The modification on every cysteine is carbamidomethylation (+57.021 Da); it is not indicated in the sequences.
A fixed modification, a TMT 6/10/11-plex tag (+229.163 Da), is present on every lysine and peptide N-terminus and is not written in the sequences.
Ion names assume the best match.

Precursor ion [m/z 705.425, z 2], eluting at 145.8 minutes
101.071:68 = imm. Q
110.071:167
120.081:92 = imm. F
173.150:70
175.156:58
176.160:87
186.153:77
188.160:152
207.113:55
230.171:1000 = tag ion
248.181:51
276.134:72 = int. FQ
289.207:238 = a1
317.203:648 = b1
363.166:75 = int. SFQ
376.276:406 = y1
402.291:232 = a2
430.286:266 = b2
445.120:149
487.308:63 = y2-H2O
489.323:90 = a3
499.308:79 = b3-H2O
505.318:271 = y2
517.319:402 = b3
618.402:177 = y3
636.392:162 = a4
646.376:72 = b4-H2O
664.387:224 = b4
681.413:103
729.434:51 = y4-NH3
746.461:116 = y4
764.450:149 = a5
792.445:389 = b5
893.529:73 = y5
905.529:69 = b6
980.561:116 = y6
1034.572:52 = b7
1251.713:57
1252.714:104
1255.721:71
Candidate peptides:
* SISFQIEK | 99%
Calculated mass: 1408.8332 Da | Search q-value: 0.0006 | Protein: Semenogelin-2 (SEMG2, Q02383) | Protein positions: 493-500 | Measured neutral mass: 1408.835 Da | Order taken from the database: none

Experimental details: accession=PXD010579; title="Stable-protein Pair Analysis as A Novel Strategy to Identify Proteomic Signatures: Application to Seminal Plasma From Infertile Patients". The sample is from Homo sapiens. Sample details: material: seminal plasma. For digestion, trypsin was used. The fragmentation method was HCD, and the measurements were made on LTQ Orbitrap Velos.